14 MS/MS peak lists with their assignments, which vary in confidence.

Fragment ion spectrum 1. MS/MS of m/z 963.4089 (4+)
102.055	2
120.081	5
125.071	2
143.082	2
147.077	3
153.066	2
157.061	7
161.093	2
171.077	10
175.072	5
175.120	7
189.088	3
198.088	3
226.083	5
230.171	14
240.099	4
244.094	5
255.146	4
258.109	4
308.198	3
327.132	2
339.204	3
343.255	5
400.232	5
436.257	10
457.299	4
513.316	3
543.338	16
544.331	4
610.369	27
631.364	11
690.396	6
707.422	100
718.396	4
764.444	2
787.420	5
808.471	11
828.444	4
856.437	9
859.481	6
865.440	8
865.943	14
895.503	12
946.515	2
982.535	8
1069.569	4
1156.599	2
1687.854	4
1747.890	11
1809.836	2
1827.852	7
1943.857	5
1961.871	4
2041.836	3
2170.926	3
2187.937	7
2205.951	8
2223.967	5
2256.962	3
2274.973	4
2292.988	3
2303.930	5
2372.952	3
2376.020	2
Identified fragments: 175.12: y1+ +R; 400.23: y3+ +QP; 513.32: y4+ +L; 610.37: y5+ +P; 707.42: y6+ +P; 808.47: y7+ +T; 895.50: y8+ +S; 982.54: y9+ +S; 1069.57: y10+ +S; 1156.60: y11+ +S; 343.26: b1+ +(tmt)-L; 457.30: b2+ +N; 544.33: b3+ +S; 631.36: b4+ +S; 718.40: b5+ +S; 255.15: y2-NH3+; 690.40: y6-NH3+; 787.42: b6-H3PO4+; 147.08: internal-SS-CO; 157.06: internal-SS-H2O; 161.09: internal-TS-CO; 171.08: internal-TS-H2O; 175.07: internal-SS; 189.09: internal-TS; 226.08: internal-NE-H2O; 244.09: internal-NE; 308.20: internal-PPL; 339.20: internal-PLQ; 436.26: internal-PPLQ; 102.06: imm. E; 120.08: imm. F; 230.17: intact tag
Top candidate: (tmt)-LNSSSS(ph)SSSNSSNEREDFDS(ph)TSSSSSTPPLQPR 0.10; or (tmt)-LNSSSS(ph)S(ph)SSNSSNEREDFDSTSSSSSTPPLQPR 0.10; or (tmt)-LNSSSS(ph)SS(ph)SNSSNEREDFDSTSSSSSTPPLQPR 0.10; or (tmt)-LNSSSS(ph)SSSNS(ph)SNEREDFDSTSSSSSTPPLQPR 0.10

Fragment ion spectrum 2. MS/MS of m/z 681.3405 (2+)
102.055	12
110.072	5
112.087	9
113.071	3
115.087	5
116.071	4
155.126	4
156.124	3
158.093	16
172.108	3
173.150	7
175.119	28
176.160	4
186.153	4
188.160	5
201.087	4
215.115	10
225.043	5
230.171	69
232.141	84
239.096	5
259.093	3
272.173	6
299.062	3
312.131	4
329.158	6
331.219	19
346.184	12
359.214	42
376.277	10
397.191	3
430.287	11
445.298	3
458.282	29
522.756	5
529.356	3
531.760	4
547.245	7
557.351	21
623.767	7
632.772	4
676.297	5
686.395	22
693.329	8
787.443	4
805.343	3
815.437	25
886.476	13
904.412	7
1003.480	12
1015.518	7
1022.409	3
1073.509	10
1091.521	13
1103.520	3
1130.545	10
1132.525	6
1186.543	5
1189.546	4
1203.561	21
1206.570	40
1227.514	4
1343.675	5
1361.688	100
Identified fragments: nothing assigned
Top candidate: unknown

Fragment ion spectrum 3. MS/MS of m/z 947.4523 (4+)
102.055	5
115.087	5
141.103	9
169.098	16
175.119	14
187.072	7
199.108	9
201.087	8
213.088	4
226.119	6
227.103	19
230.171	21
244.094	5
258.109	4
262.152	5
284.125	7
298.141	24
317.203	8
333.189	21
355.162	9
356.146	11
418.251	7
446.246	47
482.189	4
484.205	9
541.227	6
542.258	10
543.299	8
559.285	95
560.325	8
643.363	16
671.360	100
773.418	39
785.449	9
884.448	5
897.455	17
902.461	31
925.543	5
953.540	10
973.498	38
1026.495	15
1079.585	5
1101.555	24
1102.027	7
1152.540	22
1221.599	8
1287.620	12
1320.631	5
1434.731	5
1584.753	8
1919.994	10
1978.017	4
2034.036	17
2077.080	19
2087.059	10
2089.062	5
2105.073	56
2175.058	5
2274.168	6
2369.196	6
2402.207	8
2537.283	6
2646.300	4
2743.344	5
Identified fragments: 175.12: y1+ +R; 262.15: y2+ +S; 333.19: y3+ +A; 559.29: y5+ +PE; 773.42: y7+ +TL; 902.46: y8+ +E; 973.50: y9+ +A; 1101.56: y11+ +GA; 1287.62: y13+ +GE; 1584.75: y16+ +PAE; 2369.20: y23+; 2537.28: y25+ +PA; 317.20: b1+ +(tmt)-S; 446.25: b2+ +E; 543.30: b3+ +P; 671.36: b4+ +Q; 897.46: b6+ +PE; 1026.50: b7+ +E; 1102.03: b18++; 542.26: y5-NH3+; 884.45: y8-H2O+; 1152.54: b9-H3PO4+; 1320.63: b11-H3PO4+; 1919.99: b15-H3PO4+; 2034.04: b17-H3PO4+; 2105.07: b18-H3PO4+; 2402.21: b21-H3PO4+; 418.25: a2+; 643.36: a4+; 141.10: internal-PA-CO; 169.10: internal-PA; 187.07: internal-EG; 199.11: internal-EP-CO; 201.09: internal-AE; 226.12: internal-PQ; 227.10: internal-EP; 244.09: internal-GEG; 258.11: internal-AEG; 298.14: internal-PAE; 355.16: internal-EPQ; 356.15: internal-PEE; 484.21: internal-QPEE; 541.23: internal-PAEGEG; 102.06: imm. E; 230.17: intact tag
Top candidate: (tmt)-SEPQPEEGS(ph)PAGGQK(tmt)GGAPAEGEGAAETLPEASR 0.99
Precursor mass error: +0.4 ppm | Explained intensity: 87% | Stretches of unproven order: P5-E6, G8-S9, P10-A11, G12-A18, P19-E21, G22-E23, G24-A25, T28-L29, P30-E31

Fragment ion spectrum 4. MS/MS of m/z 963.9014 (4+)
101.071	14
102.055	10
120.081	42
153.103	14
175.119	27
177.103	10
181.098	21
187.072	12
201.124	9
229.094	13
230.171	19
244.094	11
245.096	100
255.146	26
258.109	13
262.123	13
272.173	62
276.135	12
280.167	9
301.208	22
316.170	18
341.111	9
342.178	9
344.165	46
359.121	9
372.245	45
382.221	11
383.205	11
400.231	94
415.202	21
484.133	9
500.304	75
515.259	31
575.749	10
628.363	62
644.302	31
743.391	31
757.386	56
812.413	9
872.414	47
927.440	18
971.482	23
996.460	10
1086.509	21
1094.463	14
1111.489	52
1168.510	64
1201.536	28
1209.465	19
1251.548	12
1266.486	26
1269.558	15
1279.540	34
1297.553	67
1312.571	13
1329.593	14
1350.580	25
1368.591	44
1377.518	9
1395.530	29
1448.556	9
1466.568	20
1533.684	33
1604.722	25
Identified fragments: 175.12: y1+ +R; 272.17: y2+ +P; 400.23: y3+ +Q; 515.26: y4+ +D; 644.30: y5+ +E; 757.39: y6+ +L; 872.41: y7+ +D; 971.48: y8+ +V; 1086.51: y9+ +D; 1201.54: y10+ +D; 1329.59: y11+ +Q; 1533.68: y13+ +GF; 1604.72: y14+ +A; 301.21: b1+ +(tmt)-A; 372.25: b2+ +A; 500.30: b3+ +Q; 628.36: b4+ +Q; 743.39: b5+ +D; 255.15: y2-NH3+; 382.22: y3-H2O+; 383.21: y3-NH3+; 1312.57: y11-NH3+; 812.41: b6-H3PO4+; 927.44: b7-H3PO4+; 1209.47: b9-H3PO4+; 1266.49: b10-H3PO4+; 1395.53: b11-H3PO4+; 1466.57: b12-H3PO4+; 187.07: internal-GE; 229.09: internal-GGN; 244.09: internal-QD; 245.10: internal-PM(ox); 258.11: internal-GEA; 276.14: internal-FQ; 342.18: internal-LGGN; 344.17: internal-PM(ox)V; 359.12: internal-QDD; 415.20: internal-PM(ox)VA; 101.07: imm. Q; 102.06: imm. E; 120.08: imm. F; 230.17: intact tag
Top candidate: (tmt)-AAQQDS(ph)DS(ph)DGEALGGNPM(ox)VAGFQDDVDLEDQPR 0.99
Precursor mass error: +1.4 ppm | Explained intensity: 72% | Stretches of unproven order: S6-V19, G21-F22

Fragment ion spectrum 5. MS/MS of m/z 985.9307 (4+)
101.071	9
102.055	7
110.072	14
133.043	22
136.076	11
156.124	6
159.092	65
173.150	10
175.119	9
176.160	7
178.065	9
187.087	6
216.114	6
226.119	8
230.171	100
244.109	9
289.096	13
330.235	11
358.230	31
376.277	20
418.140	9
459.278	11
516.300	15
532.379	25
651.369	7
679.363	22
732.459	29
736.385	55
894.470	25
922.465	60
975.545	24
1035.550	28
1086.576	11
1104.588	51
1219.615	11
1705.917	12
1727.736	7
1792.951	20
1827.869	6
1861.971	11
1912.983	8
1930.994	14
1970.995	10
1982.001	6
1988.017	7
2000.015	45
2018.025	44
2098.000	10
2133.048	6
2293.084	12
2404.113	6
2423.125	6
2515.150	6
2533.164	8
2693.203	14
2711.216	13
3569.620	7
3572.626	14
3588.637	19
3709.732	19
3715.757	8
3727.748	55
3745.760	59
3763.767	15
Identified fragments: 376.28: y1+ +K(tmt); 532.38: y2+ +R; 732.46: y4+ +AE; 975.55: y6+ +NE; 1104.59: y7+ +E; 1219.62: y8+ +D; 1705.92: y10+ +K(tmt)E; 1792.95: y11+ +S; 358.23: b1+ +(tmt)-Q; 459.28: b2+ +T; 516.30: b3+ +G; 679.36: b4+ +Y; 736.39: b5+ +G; 922.47: b6+ +W; 1035.55: b7+ +I; 1727.74: b12+; 1086.58: y7-H2O+; 1861.97: y12-H3PO4+; 330.24: a1+; 651.37: a4+; 894.47: a6+; 216.11: internal-GW-CO; 244.11: internal-GW; 289.10: internal-C(cam)Q; 418.14: internal-C(cam)QE; 101.07: imm. Q; 102.06: imm. E; 133.04: imm. C(cam); 136.08: imm. Y; 159.09: imm. W; 230.17: intact tag
Top candidate: (tmt)-QTGYGWIC(cam)QEC(cam)DSS(ph)S(ph)SK(tmt)EDENEAERK(tmt) 0.45; or (tmt)-QTGYGWIC(cam)QEC(cam)DS(ph)SS(ph)SK(tmt)EDENEAERK(tmt) 0.25; or (tmt)-QTGYGWIC(cam)QEC(cam)DSS(ph)SS(ph)K(tmt)EDENEAERK(tmt) 0.15; or (tmt)-QTGYGWIC(cam)QEC(cam)DS(ph)SSS(ph)K(tmt)EDENEAERK(tmt) 0.10

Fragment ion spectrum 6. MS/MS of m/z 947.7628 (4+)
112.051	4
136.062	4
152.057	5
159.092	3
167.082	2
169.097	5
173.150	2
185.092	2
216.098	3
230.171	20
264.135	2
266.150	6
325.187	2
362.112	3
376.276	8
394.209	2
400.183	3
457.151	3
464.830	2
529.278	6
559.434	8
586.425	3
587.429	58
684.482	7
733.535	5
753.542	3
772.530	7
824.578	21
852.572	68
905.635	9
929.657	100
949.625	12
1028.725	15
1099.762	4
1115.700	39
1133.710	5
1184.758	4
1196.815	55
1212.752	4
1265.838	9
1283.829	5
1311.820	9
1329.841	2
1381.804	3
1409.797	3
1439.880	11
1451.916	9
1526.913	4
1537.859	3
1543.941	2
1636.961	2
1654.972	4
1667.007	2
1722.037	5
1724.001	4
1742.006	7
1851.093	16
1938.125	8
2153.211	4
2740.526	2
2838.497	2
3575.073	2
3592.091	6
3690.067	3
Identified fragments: 376.28: y1+ +K(tmt); 733.54: y2+ +K(tmt); 929.66: y4+ +PV; 1028.73: y5+ +V; 1099.76: y6+ +A; 1196.82: y7+ +P; 587.43: b1+ +(tmt)-K(tmt); 684.48: b2+ +P; 852.57: b4+ +PA; 949.63: b5+ +P; 1409.80: b9+; 1537.86: b10+ +Q; 1265.84: y8-H3PO4+; 1451.92: y9-H3PO4+; 1667.01: y11-H3PO4+; 1851.09: y13-H3PO4+; 1938.13: y14-H3PO4+; 2153.21: y16-H3PO4+; 2838.50: y22-H3PO4+; 1115.70: b7-H3PO4+; 1212.75: b8-H3PO4+; 1311.82: b9-H3PO4+; 1439.88: b10-H3PO4+; 1526.91: b11-H3PO4+; 1654.97: b12-H3PO4+; 1742.01: b13-H3PO4+; 559.43: a1+; 753.54: a3+; 824.58: a4+; 1381.80: a9+; 167.08: internal-SP-H2O; 169.10: internal-PA; 185.09: internal-SP; 216.10: internal-QS; 266.15: internal-PPA; 325.19: internal-PVQ; 362.11: internal-PPS(ph); 400.18: internal-SQSP; 159.09: imm. W; 230.17: intact tag
Top candidate: (tmt)-K(tmt)PPAPPS(ph)PVQSQSPSTNWS(ph)PAVPVK(tmt)K(tmt) 0.90
Precursor mass error: -1.7 ppm | Explained intensity: 86% | Stretches of unproven order: P3-A4, P6-V9, S11-S19, P23-V24

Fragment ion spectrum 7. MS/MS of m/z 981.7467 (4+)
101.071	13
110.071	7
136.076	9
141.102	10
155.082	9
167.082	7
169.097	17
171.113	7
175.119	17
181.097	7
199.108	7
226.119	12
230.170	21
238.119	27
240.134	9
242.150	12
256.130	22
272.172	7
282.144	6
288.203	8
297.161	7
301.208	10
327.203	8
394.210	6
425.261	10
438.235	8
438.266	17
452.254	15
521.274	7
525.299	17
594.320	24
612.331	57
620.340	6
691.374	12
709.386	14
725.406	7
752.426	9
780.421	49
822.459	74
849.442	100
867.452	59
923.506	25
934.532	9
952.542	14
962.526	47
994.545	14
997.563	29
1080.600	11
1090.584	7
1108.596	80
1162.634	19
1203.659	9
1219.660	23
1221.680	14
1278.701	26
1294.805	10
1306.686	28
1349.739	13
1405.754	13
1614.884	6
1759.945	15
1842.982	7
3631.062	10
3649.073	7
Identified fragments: 175.12: y1+ +R; 288.20: y2+ +L; 425.26: y3+ +H; 725.41: y6+ +TAQ; 822.46: y7+ +P; 923.51: y8+ +T; 994.55: y9+ +A; 1162.63: y11+ +PA; 1219.66: y12+ +G; 1306.69: y13+ +S; 1405.75: y14+ +V; 1759.95: y18+; 301.21: b1+ +(tmt)-A; 438.27: b2+ +H; 525.30: b3+ +S; 612.33: b4+ +S; 709.39: b5+ +P; 780.42: b6+ +A; 867.45: b7+ +S; 1108.60: b9+ +LQ; 1221.68: b10+ +L; 1278.70: b11+ +G; 1349.74: b12+ +A; 1842.98: y19-H3PO4+; 594.32: b4-H2O+; 691.37: b5-H2O+; 849.44: b7-H2O+; 962.53: b8-H2O+; 1090.58: b9-H2O+; 1203.66: b10-H2O+; 1614.88: b15-H3PO4+; 752.43: a6+; 1080.60: a9+; 141.10: internal-PA-CO; 155.08: internal-PG; 169.10: internal-PA; 171.11: internal-LG; 181.10: internal-PT-H2O; 199.11: internal-PT; 226.12: internal-GPA; 238.12: internal-SPA-H2O; 240.13: internal-PAA; 242.15: internal-LQ; 256.13: internal-SPA; 438.24: internal-PAATP; 101.07: imm. Q; 110.07: imm. H; 230.17: intact tag
Top candidate: (tmt)-AHSSPASLQLGAVS(ph)PGTLT(ph)PTGVVSGPAATPTAQHLR 0.90
Precursor mass error: +0.8 ppm | Explained intensity: 87% | Stretches of unproven order: L8-Q9, V13-T19, P20-V23, P27-A28, T32-Q34

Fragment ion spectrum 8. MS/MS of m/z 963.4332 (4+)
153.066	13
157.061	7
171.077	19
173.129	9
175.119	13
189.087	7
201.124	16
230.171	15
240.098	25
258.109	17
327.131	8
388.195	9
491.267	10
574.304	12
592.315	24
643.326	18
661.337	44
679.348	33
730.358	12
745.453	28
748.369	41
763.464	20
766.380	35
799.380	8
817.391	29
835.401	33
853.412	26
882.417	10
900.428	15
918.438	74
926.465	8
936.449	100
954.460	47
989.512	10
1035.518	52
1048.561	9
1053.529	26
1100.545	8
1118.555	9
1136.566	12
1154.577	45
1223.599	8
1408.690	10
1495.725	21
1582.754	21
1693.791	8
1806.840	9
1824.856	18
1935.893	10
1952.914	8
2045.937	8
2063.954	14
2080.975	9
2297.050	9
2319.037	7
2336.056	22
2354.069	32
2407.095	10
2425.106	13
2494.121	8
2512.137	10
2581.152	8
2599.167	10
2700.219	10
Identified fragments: 175.12: y1+ +R; 491.27: b3+ +(tmt)-SSS; 592.32: b4+ +T; 679.35: b5+ +S; 766.38: b6+ +S; 853.41: b7+ +S; 954.46: b8+ +T; 1053.53: b9+ +V; 1154.58: b10+ +T; 388.20: y4-H3PO4+; 745.45: y5-H3PO4+; 1048.56: y8-H3PO4+; 1408.69: y12-H3PO4+; 1495.73: y13-H3PO4+; 1582.75: y14-H3PO4+; 1824.86: y16-H3PO4+; 1952.91: y17-H3PO4+; 2080.98: y18-H3PO4+; 2297.05: y20-H3PO4+; 2354.07: y21-H3PO4+; 2425.11: y22-H3PO4+; 2512.14: y23-H3PO4+; 2599.17: y24-H3PO4+; 2700.22: y25-H3PO4+; 574.30: b4-H2O+; 661.34: b5-H2O+; 748.37: b6-H2O+; 835.40: b7-H2O+; 936.45: b8-H2O+; 1035.52: b9-H2O+; 1136.57: b10-H2O+; 1223.60: b11-H2O+; 926.47: a8+; 171.08: internal-ST-H2O; 173.13: internal-TV-CO; 189.09: internal-ST; 201.12: internal-TV; 240.10: internal-EQ-H2O; 258.11: internal-EQ; 230.17: intact tag
Top candidate: (tmt)-SSSTSSSTVTSSAGSEQQNQSSSGSESTDK(tmt)GSS(ph)R 0.30; or (tmt)-SSSTSSSTVTSSAGSEQQNQSSSGSESTDK(tmt)GS(ph)SR 0.20; or (tmt)-SSSTSSSTVTSSAGSEQQNQSSSGSES(ph)TDK(tmt)GSSR 0.15; or (tmt)-SSSTSSSTVTSSAGSEQQNQSSS(ph)GSESTDK(tmt)GSSR 0.15

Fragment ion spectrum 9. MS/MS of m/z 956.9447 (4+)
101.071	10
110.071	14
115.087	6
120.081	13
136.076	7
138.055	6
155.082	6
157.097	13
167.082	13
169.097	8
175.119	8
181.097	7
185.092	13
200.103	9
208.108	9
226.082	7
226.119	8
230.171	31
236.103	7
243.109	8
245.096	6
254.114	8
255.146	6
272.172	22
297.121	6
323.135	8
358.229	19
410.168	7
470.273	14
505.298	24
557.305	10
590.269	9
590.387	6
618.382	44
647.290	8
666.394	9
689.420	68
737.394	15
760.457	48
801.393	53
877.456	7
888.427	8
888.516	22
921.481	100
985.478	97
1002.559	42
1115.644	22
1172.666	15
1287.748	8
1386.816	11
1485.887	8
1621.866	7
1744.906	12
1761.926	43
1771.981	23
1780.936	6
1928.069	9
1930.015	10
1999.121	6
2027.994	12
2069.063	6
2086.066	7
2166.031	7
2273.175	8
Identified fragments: 175.12: y1+ +R; 272.17: y2+ +P; 470.27: y4+ +PT; 557.31: y5+ +S; 801.39: y7+ +PM(ox); 888.43: y8+ +S; 985.48: y9+ +P; 358.23: b1+ +(tmt)-Q; 505.30: b2+ +F; 618.38: b3+ +I; 689.42: b4+ +A; 760.46: b5+ +A; 888.52: b6+ +Q; 1002.56: b7+ +N; 1115.64: b8+ +L; 1172.67: b9+ +G; 1621.87: b14+; 2027.99: b18+; 255.15: y2-NH3+; 737.39: y7-CH4SO+; 921.48: y9-CH4SO+; 1761.93: b16-H3PO4+; 1930.02: b18-H3PO4+; 590.39: a3+; 155.08: internal-GP; 157.10: internal-PS-CO; 167.08: internal-PS-H2O; 169.10: internal-PA; 185.09: internal-PS; 200.10: internal-AQ; 226.12: internal-GPA; 243.11: internal-QN; 245.10: internal-PM(ox); 101.07: imm. Q; 110.07: imm. H; 120.08: imm. F; 230.17: intact tag
Top candidate: (tmt)-QFIAAQNLGPASGHGT(ph)PASS(ph)PSSSSLPSPM(ox)SPTPR 0.25; or (tmt)-QFIAAQNLGPASGHGT(ph)PASSPSSSS(ph)LPSPM(ox)SPTPR 0.10; or (tmt)-QFIAAQNLGPASGHGT(ph)PAS(ph)SPSSSSLPSPM(ox)SPTPR 0.10; or (tmt)-QFIAAQNLGPASGHGT(ph)PASSPSSS(ph)SLPSPM(ox)SPTPR 0.05

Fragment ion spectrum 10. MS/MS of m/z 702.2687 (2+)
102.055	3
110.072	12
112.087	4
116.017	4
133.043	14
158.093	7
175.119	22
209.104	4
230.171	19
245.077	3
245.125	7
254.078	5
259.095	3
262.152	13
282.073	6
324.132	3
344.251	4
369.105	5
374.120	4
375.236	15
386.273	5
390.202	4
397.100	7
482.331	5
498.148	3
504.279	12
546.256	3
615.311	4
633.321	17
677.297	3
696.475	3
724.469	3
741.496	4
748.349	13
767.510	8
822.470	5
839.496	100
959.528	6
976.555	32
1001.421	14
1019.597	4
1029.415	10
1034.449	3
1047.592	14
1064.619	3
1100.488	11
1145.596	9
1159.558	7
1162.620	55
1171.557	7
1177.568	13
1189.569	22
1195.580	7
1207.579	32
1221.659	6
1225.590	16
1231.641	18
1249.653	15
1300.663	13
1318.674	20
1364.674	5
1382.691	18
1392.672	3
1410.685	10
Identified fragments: 175.12: y1+ +R; 262.15: y2+ +S; 375.24: y3+ +L; 390.20: b1+ +(tmt)-C(cam); 158.09: y1-NH3+; 245.13: y2-NH3+; 546.26: b3-H3PO4+; 677.30: b4-H3PO4+; 112.09: imm. R-NH3; 133.04: imm. C(cam); 230.17: intact tag
Top candidate: (tmt)-C(cam)SS(ph)MSS(ph)LSR 0.25; or (tmt)-C(cam)SS(ph)MS(ph)SLSR 0.20; or (tmt)-C(cam)S(ph)SMSS(ph)LSR 0.20; or (tmt)-C(cam)S(ph)SMS(ph)SLSR 0.20

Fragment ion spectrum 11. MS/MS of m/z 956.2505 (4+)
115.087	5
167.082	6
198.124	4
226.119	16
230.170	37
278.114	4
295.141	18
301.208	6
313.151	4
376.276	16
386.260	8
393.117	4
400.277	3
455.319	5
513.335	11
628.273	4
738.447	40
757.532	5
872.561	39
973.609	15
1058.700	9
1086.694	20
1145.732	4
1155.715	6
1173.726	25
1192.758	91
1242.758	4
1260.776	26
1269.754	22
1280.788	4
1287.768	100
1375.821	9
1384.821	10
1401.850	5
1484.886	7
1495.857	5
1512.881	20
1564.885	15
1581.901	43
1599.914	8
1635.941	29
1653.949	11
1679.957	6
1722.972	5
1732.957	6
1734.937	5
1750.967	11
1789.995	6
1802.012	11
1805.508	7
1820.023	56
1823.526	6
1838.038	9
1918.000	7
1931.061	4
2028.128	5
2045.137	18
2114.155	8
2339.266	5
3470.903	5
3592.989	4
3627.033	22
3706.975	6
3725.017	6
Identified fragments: 376.28: y1+ +K(tmt); 513.34: y2+ +H; 738.45: y4+ +PQ; 1192.76: y6+ +PK(tmt); 1918.00: y12+; 301.21: b1+ +(tmt)-A; 400.28: b2+ +V; 757.53: b3+ +K(tmt); 872.56: b4+ +D; 973.61: b5+ +T; 1086.69: b6+ +L; 1173.73: b7+ +S; 1287.77: b8+ +N; 1384.82: b9+ +P; 1512.88: b10+ +Q; 1375.82: y8-H3PO4+; 1635.94: y10-H3PO4+; 1722.97: y11-H3PO4+; 1820.02: y12-H3PO4+; 2045.14: y14-H3PO4+; 1155.72: b7-H2O+; 1269.75: b8-H2O+; 1495.86: b10-NH3+; 1581.90: b11-H3PO4+; 1058.70: a6+; 1145.73: a7+; 1484.89: a10+; 198.12: internal-PQ-CO; 226.12: internal-PQ; 278.11: internal-YN; 295.14: internal-QPS-H2O; 313.15: internal-QPS; 393.12: internal-PQS(ph); 455.32: internal-PK(tmt); 230.17: intact tag
Top candidate: (tmt)-AVK(tmt)DTLSNPQS(ph)PQPSPYNS(ph)PK(tmt)PQHK(tmt) 0.75; or (tmt)-AVK(tmt)DTLSNPQS(ph)PQPS(ph)PYNSPK(tmt)PQHK(tmt) 0.20

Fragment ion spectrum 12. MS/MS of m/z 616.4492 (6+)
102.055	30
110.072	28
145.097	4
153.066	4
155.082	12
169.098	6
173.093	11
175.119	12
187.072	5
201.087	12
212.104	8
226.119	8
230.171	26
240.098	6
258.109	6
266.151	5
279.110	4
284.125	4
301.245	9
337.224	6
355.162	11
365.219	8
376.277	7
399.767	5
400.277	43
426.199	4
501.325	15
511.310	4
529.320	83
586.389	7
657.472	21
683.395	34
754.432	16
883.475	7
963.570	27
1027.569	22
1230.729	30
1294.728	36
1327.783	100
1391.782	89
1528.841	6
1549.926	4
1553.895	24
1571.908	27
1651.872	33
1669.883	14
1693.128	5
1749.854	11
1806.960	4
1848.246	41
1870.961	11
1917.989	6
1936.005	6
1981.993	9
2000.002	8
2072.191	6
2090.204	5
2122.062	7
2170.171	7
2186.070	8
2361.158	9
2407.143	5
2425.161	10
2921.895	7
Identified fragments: 175.12: y1+ +R; 1027.57: y6+; 1294.73: y9+ +PAV; 1391.78: y10+ +P; 1528.84: y11+ +H; 400.28: b2+ +(tmt)-VA; 529.32: b3+ +E; 683.40: b5+ +PG; 754.43: b6+ +A; 883.48: b7+ +E; 963.57: y6-CH4SO+; 1230.73: y9-CH4SO+; 1327.78: y10-CH4SO+; 1870.96: y15-H3PO4+; 2000.00: y16-H3PO4+; 2186.07: y18-H3PO4+; 511.31: b3-H2O+; 301.25: a1+; 501.33: a3+; 145.10: internal-AT-CO; 155.08: internal-PG; 169.10: internal-PA; 173.09: internal-AT; 187.07: internal-GE; 201.09: internal-AE; 226.12: internal-PGA; 240.10: internal-GAE-H2O; 258.11: internal-GAE; 266.15: internal-PPA; 284.13: internal-EPG; 355.16: internal-AEPG; 365.22: internal-PPAV; 426.20: internal-PGAEA; 102.06: imm. E; 110.07: imm. H; 230.17: intact tag
Top candidate: (tmt)-VAEPGAEATS(ph)STGEES(ph)GSEHPPAVPM(ox)HNK(tmt)R 0.15; or (tmt)-VAEPGAEATS(ph)STGEESGS(ph)EHPPAVPM(ox)HNK(tmt)R 0.15; or (tmt)-VAEPGAEAT(ph)SSTGEES(ph)GSEHPPAVPM(ox)HNK(tmt)R 0.10; or (tmt)-VAEPGAEAT(ph)SSTGEESGS(ph)EHPPAVPM(ox)HNK(tmt)R 0.10

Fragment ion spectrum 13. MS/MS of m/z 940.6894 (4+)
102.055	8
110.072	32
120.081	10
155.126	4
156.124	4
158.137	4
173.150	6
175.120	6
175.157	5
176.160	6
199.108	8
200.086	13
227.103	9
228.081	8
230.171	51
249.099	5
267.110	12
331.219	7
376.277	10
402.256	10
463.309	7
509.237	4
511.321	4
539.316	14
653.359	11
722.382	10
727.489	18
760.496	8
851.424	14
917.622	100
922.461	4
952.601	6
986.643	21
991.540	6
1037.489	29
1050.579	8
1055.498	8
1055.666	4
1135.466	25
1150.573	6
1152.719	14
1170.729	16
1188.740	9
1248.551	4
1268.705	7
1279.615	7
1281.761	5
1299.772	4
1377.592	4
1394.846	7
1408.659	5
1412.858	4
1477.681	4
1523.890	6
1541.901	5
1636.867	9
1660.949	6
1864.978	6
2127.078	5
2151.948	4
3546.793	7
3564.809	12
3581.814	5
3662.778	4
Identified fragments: 376.28: y1+ +K(tmt); 463.31: y2+ +S; 917.62: y4+ +PK(tmt); 1268.71: y7+ +PSS(ph); 331.22: b1+ +(tmt)-T; 402.26: b2+ +A; 539.32: b3+ +H; 653.36: b4+ +N; 1135.47: b8+; 1248.55: b9+ +L; 1377.59: b10+ +E; 986.64: y5-H3PO4+; 1170.73: y7-H3PO4+; 1299.77: y8-H3PO4+; 1412.86: y9-H3PO4+; 1541.90: y10-H3PO4+; 722.38: b5-H3PO4+; 851.42: b6-H3PO4+; 922.46: b7-H3PO4+; 1037.49: b8-H3PO4+; 1150.57: b9-H3PO4+; 1279.62: b10-H3PO4+; 1408.66: b11-H3PO4+; 2151.95: b17-H3PO4+; 511.32: a3+; 199.11: internal-EP-CO; 227.10: internal-EP; 249.10: internal-EH-H2O; 267.11: internal-EH; 509.24: internal-EHEL; 102.06: imm. E; 110.07: imm. H; 120.08: imm. F; 230.17: intact tag
Top candidate: (tmt)-TAHNS(ph)EADLEESFNEHELEPSS(ph)PK(tmt)SK(tmt) 0.98
Precursor mass error: -1.0 ppm | Explained intensity: 69% | Stretches of unproven order: S5-D8, E11-E19, P20-S22, P23-K24

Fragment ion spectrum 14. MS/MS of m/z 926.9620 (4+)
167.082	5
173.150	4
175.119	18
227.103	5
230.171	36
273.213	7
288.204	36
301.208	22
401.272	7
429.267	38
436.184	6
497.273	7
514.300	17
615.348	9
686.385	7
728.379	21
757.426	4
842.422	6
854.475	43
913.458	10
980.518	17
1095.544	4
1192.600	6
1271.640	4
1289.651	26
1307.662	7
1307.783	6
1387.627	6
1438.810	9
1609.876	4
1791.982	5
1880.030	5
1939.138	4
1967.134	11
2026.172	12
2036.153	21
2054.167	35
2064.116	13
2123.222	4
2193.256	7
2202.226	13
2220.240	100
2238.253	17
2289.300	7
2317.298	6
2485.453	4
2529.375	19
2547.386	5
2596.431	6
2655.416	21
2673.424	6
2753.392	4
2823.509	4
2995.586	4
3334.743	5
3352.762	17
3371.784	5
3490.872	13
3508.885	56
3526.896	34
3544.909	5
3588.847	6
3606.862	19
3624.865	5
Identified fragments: 175.12: y1+ +R; 288.20: y2+ +I; 514.30: y4+ +PE; 615.35: y5+ +T; 686.39: y6+ +A; 757.43: y7+ +A; 854.48: y8+ +P; 1387.63: y13+; 301.21: b1+ +(tmt)-A; 429.27: b2+ +Q; 728.38: b5+ +PSD; 842.42: b6+ +N; 913.46: b7+ +A; 1438.81: b10+ +PAK(tmt); 1609.88: b12+ +GN; 1967.13: b13+ +K(tmt); 2054.17: b14+ +S; 497.27: y4-NH3+; 980.52: y10-H3PO4+; 1095.54: y11-H3PO4+; 1192.60: y12-H3PO4+; 1289.65: y13-H3PO4+; 2036.15: b14-H2O+; 2220.24: b16-H3PO4+; 2317.30: b17-H3PO4+; 2529.38: b19-H3PO4+; 2753.39: b21-H3PO4+; 273.21: a1+; 401.27: a2+; 1939.14: a13+; 2026.17: a14+; 227.10: internal-PE; 230.17: intact tag
Top candidate: (tmt)-AQPSDNAPAK(tmt)GNK(tmt)SPS(ph)PPDGS(ph)PAATPEIR 0.60; or (tmt)-AQPSDNAPAK(tmt)GNK(tmt)S(ph)PSPPDGS(ph)PAATPEIR 0.40

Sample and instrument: Sample from Homo sapiens. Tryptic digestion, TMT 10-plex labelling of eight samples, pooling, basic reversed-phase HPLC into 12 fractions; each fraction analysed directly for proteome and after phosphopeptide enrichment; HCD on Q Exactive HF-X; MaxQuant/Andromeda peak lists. Proteolysis was carried out with trypsin. MS instrument: Q Exactive HF-X. These are deconvoluted peaks, so an ion of higher charge, the precursor included, can appear at its 1+ m/z.